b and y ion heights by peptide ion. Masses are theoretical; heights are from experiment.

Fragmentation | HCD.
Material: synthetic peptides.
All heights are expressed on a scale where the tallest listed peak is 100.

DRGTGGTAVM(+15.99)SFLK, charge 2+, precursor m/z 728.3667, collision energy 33
147.113  86 = y(1)
260.197  74 = y(2)
272.135  12 = b(2)
358.670  15 = b(8)++
407.265  20 = y(3)
408.204  27 = b(9)++
430.204  6 = b(4)
481.722  31 = b(10)++
487.226  5 = b(5)
494.297  28 = y(4)
525.238  17 = b(11)++
544.247  6 = b(6)
641.333  15 = y(5)
645.295  14 = b(7)
670.853  44 = y(13)++
716.332  71 = b(8)
740.401  4 = y(6)
811.438  6 = y(7)
815.401  100 = b(9)
962.436  21 = b(10)
1026.529  8 = y(10)
1049.468  29 = b(11)
1184.598  8 = y(12)
1196.536  41 = b(12)
1309.620  22 = b(13)

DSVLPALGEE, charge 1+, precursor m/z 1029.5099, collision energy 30
148.060  2 = y(1)
277.103  4 = y(2)
302.135  31 = b(3)
334.124  5 = y(3)
415.219  15 = b(4)
447.209  15 = y(4)
512.271  4 = b(5)
583.309  10 = b(6)
615.298  100 = y(6)
696.393  3 = b(7)
728.383  9 = y(7)

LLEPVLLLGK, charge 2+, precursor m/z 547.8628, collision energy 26
204.134  7 = y(2)
227.175  70 = b(2)
317.218  10 = y(3)
321.731  1 = y(6)++
356.218  19 = b(3)
370.257  16 = y(7)++
430.302  9 = y(4)
434.779  3 = y(8)++
543.386  8 = y(5)
552.339  2 = b(5)
642.455  4 = y(6)
665.423  3 = b(6)
739.508  100 = y(7)
778.507  1 = b(7)
868.550  71 = y(8)
981.634  10 = y(9)

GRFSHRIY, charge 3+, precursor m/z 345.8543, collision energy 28
182.081  23 = y(1)
214.130  59 = b(2)
293.148  17 = b(5)++
294.666  39 = y(4)++
295.165  16 = y(2)
338.182  6 = y(5)++
361.198  29 = b(3)
371.199  100 = b(6)++
411.716  10 = y(6)++
427.741  20 = b(7)++
448.230  40 = b(4)
451.266  85 = y(3)
585.289  12 = b(5)
588.325  59 = y(4)
675.357  11 = y(5)

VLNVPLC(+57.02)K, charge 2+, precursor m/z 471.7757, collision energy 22
147.113  3 = y(1)
213.160  52 = b(2)
307.143  4 = y(2)
327.203  28 = b(3)
365.699  3 = y(6)++
420.228  1 = y(3)
422.241  9 = y(7)++
426.271  13 = b(4)
517.280  68 = y(4)
616.349  16 = y(5)
730.392  100 = y(6)
796.439  2 = b(7)
843.476  10 = y(7)

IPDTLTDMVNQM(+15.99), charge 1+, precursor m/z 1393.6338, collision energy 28
294.112  27 = y(2)
408.155  37 = y(3)
427.219  37 = b(4)
507.223  10 = y(4)
540.303  23 = b(5)
638.264  10 = y(5)
641.350  16 = b(6)
753.291  10 = y(6)
756.377  83 = b(7)
854.338  16 = y(7)
887.418  71 = b(8)
986.486  100 = b(9)
1100.529  47 = b(10)
1228.588  43 = b(11)
1280.550  15 = y(11)

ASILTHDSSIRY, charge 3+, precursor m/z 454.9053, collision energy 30
159.076  24 = b(2)
272.160  2 = b(3)
338.182  3 = y(2)
439.212  100 = y(7)++
451.266  8 = y(3)
489.736  97 = y(8)++
538.298  9 = y(4)
546.278  82 = y(9)++
602.820  40 = y(10)++
625.330  30 = y(5)
646.336  38 = y(11)++
740.357  54 = y(6)
877.416  27 = y(7)
978.464  30 = y(8)
1091.548  8 = y(9)

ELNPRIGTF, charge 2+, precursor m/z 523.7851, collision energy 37
166.086  54 = y(1)
243.134  19 = b(2)
267.134  13 = y(2)
324.155  2 = y(3)
345.700  8 = y(6)++
357.177  2 = b(3)
437.239  1 = y(4)
593.341  12 = y(5)
610.331  3 = b(5)
690.393  100 = y(6)
780.436  1 = b(7)
804.436  49 = y(7)
881.484  1 = b(8)
917.520  2 = y(8)

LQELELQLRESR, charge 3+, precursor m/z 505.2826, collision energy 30
175.119  3 = y(1)
242.150  13 = b(2)
262.151  7 = y(2)
330.693  1 = y(5)++
371.193  3 = b(3)
391.194  1 = y(3)
394.722  2 = y(6)++
451.264  10 = y(7)++
515.786  13 = y(8)++
572.328  28 = y(9)++
636.849  100 = y(10)++
700.878  22 = y(11)++

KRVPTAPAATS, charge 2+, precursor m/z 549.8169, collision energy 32
106.050  8 = y(1)
207.098  67 = y(2)
278.135  4 = y(3)
285.203  6 = b(2)
327.208  9 = b(6)++
375.735  31 = b(7)++
384.272  7 = b(3)
411.253  75 = b(8)++
446.225  26 = y(5)
446.772  70 = b(9)++
497.296  37 = b(10)++
582.372  9 = b(5)
653.409  98 = b(6)
750.462  7 = b(7)
821.499  60 = b(8)
892.536  100 = b(9)

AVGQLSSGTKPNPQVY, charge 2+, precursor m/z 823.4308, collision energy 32
171.113  100 = b(2)
182.081  37 = y(1)
228.134  16 = b(3)
281.150  16 = y(2)
356.193  73 = b(4)
469.277  35 = b(5)
506.261  80 = y(4)
556.309  16 = b(6)
683.360  14 = b(14)++
700.362  9 = b(8)
717.357  77 = y(6)
845.452  21 = y(7)
929.505  12 = b(10)
946.499  12 = y(8)
1003.521  41 = y(9)
1090.553  56 = y(10)
1140.601  29 = b(12)
1177.585  95 = y(11)
1290.669  52 = y(12)
1365.712  9 = b(14)
1475.749  10 = y(14)

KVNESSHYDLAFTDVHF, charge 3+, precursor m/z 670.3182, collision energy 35
166.086  7 = y(1)
228.171  6 = b(2)
303.145  100 = y(2)
383.182  6 = y(6)++
391.693  18 = b(7)++
402.214  22 = y(3)
471.256  1 = b(4)
473.225  5 = b(8)++
517.241  6 = y(4)
530.738  83 = b(9)++
558.288  2 = b(5)
587.280  20 = b(10)++
614.288  3 = y(10)++
618.288  10 = y(5)
622.799  20 = b(11)++
645.320  11 = b(6)
696.333  5 = b(12)++
746.857  2 = b(13)++
765.357  12 = y(6)
769.849  1 = y(13)++
782.379  12 = b(7)
804.370  8 = b(14)++
836.394  9 = y(7)
891.392  2 = y(15)++
945.442  2 = b(8)
949.478  5 = y(8)
1060.469  3 = b(9)
1064.505  6 = y(9)
1173.553  1 = b(10)
1227.568  2 = y(10)
1244.591  2 = b(11)

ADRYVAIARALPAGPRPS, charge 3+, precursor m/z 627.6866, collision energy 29
203.103  100 = y(2)
341.188  22 = y(7)++
508.785  22 = b(9)++
638.878  22 = y(13)++
681.368  56 = y(7)
684.891  11 = b(13)++
688.412  22 = y(14)++
713.402  22 = b(14)++
769.944  33 = y(15)++

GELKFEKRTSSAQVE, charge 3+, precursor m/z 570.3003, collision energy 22
148.060  37 = y(1)
187.071  2 = b(2)
247.129  26 = y(2)
632.338  1 = b(11)++
667.857  6 = b(12)++
731.886  100 = b(13)++
761.915  1 = y(13)++
781.420  58 = b(14)++